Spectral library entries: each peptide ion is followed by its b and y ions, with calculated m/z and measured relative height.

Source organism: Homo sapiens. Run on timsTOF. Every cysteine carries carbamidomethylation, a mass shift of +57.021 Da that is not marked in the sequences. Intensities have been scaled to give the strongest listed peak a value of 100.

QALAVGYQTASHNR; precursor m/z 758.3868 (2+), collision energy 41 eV
289.1619/47 y(2);
313.1870/100 b(3);
384.2242/9 b(4);
513.2528/63 y(4);
584.2899/62 y(5);
685.3376/28 y(6);
813.3962/44 y(7);
831.4359/47 b(8);
976.4595/64 y(8);
1033.4810/22 y(9);
1132.5494/81 y(10);
1203.5865/25 y(11);
1316.6705/29 y(12)

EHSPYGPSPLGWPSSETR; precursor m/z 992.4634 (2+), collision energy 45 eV
354.1408/84 b(3);
614.2569/61 b(5);
671.2784/10 b(6);
676.3260/100 y(6);
862.4053/33 y(7);
919.4268/100 y(8);
952.4159/67 b(9);
1065.5000/26 b(10);
1129.5636/54 y(10);
1313.6484/33 y(12)

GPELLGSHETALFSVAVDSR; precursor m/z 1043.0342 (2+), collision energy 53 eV
284.1241/100 b(3);
377.1779/84 y(3);
397.2082/92 b(4);
510.2922/38 b(5);
547.2834/14 y(5);
646.3519/34 y(6);
654.3457/93 b(7);
733.3839/68 y(7);
791.4046/57 b(8);
920.4472/32 b(9);
993.5364/92 y(9);
1021.4949/28 b(10);
1165.6212/42 y(11);
1431.7227/41 y(13)

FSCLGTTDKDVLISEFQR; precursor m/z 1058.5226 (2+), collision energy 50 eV
395.1384/72 b(3);
666.3206/84 y(5);
779.4046/85 y(6);
882.3662/71 b(8);
892.4887/100 y(7);
1106.5841/11 y(9)

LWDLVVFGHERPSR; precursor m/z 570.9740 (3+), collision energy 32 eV
359.2037/11 y(3);
415.1976/14 b(3);
493.2518/28 y(8)^2;
515.3049/19 y(4);
542.7859/24 y(9)^2;
592.3202/20 y(10)^2;
627.3501/10 b(5);
644.3475/15 y(5);
648.8622/15 y(11)^2;
706.3757/100 y(12)^2;
799.4153/26 y(13)^2;
838.4278/9 y(7);
873.4869/19 b(7);
985.4962/14 y(8)

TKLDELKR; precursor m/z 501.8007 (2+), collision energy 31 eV
230.1499/10 b(2);
303.2139/9 y(2);
343.2340/5 b(3);
416.2980/15 y(3);
458.2609/6 b(4);
545.3406/21 y(4);
587.3035/10 b(5);
660.3675/45 y(5);
700.3876/9 b(6);
773.4516/100 y(6);
828.4825/4 b(7);
901.5466/6 y(7)

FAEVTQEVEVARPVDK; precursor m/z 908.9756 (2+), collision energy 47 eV
348.1554/68 b(3);
361.2082/51 y(3);
447.2238/100 b(4);
458.2609/74 y(4);
548.2715/52 b(5);
614.3621/61 y(5);
676.3301/20 b(6);
685.3992/49 y(6);
784.4676/20 y(7);
805.3727/42 b(7);
904.4411/42 b(8);
913.5101/71 y(8);
1012.5786/39 y(9);
1033.4836/20 b(9);
1141.6212/8 y(10);
1203.5892/6 b(11);
1269.6797/17 y(11);
1370.7274/44 y(12)